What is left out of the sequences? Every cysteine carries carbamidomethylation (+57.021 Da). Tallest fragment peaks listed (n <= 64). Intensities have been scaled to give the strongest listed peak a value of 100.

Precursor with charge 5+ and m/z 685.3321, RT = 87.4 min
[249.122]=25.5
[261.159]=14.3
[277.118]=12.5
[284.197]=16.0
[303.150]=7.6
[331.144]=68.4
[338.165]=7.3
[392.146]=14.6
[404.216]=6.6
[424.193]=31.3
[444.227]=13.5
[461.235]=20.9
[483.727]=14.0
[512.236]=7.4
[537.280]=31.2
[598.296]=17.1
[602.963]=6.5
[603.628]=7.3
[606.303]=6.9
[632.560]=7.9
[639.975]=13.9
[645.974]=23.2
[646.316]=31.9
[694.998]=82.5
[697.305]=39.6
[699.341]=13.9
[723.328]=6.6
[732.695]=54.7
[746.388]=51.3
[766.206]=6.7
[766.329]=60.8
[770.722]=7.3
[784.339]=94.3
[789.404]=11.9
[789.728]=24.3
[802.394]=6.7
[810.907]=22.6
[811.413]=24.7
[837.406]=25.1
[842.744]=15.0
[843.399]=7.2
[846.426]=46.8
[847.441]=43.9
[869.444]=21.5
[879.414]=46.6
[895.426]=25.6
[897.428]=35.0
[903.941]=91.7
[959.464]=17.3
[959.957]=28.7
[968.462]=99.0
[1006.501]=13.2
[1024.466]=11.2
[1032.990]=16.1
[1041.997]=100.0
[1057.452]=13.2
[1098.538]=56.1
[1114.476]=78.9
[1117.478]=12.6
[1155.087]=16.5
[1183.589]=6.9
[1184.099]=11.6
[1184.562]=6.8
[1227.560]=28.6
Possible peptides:
#1 (carb)-TAAHICSICGLLFEDAESLERHGLTHGAGEK	very high
Matched intensity: 86%
Bonds covered: 20 of 30
From protein: Zinc finger protein 646 (ZNF646, O15015)
Position in protein: 572-602
Neutral mass: 3421.624 Da
Order taken from the database: T1-H4, S18-R21, G23-L24, A28-K31
Interpreted peaks:
[249.122]=25.5 FE-CO internal
[261.159]=14.3 LF internal
[277.118]=12.5 FE internal
[284.197]=16.0 GLL internal
[303.150]=7.6 unknown
[331.144]=68.4 ICG internal
[338.165]=7.3 unknown
[392.146]=14.6 FED internal
[404.216]=6.6 y4
[424.193]=31.3 b4
[444.227]=13.5 ICGL internal
[461.235]=20.9 y5
[483.727]=14.0 unknown
[512.236]=7.4 unknown
[537.280]=31.2 b5
[598.296]=17.1 y6
[602.963]=6.5 y17^3+
[603.628]=7.3 unknown
[606.303]=6.9 unknown
[632.560]=7.9 unknown
[639.975]=13.9 unknown
[645.974]=23.2 y18^3+
[646.316]=31.9 unknown
[694.998]=82.5 y19^3+
[697.305]=39.6 b6
[699.341]=13.9 y7
[723.328]=6.6 unknown
[732.695]=54.7 y20^3+
[746.388]=51.3 y14^2+
[766.206]=6.7 unknown
[766.329]=60.8 b7-H2O
[770.722]=7.3 unknown
[784.339]=94.3 b7
[789.404]=11.9 y22^3+
[789.728]=24.3 unknown
[802.394]=6.7 y15-NH3^2+
[810.907]=22.6 y15^2+
[811.413]=24.7 y15^2+ 13C
[837.406]=25.1 unknown
[842.744]=15.0 y23^3+
[843.399]=7.2 unknown
[846.426]=46.8 y16^2+
[847.441]=43.9 unknown
[869.444]=21.5 y9
[879.414]=46.6 b8-H2O
[895.426]=25.6 y17-NH3^2+
[897.428]=35.0 b8
[903.941]=91.7 y17^2+
[959.464]=17.3 y18-H2O^2+
[959.957]=28.7 y18-NH3^2+
[968.462]=99.0 y18^2+
[1006.501]=13.2 y10
[1024.466]=11.2 unknown
[1032.990]=16.1 y19-H2O^2+
[1041.997]=100.0 y19^2+
[1057.452]=13.2 b9
[1098.538]=56.1 y20^2+
[1114.476]=78.9 b10
[1117.478]=12.6 unknown
[1155.087]=16.5 y21^2+
[1183.589]=6.9 y22^2+
[1184.099]=11.6 y22^2+ 13C
[1184.562]=6.8 unknown
[1227.560]=28.6 b11

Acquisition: Derived from Homo sapiens. Sample conditions: strain: U2OS; treatment: hydroxyurea; time: 2 h; extract: His10-SUMO-2 conjugate purification (denaturing). The digesting enzyme was trypsin. Fragmentation = HCD.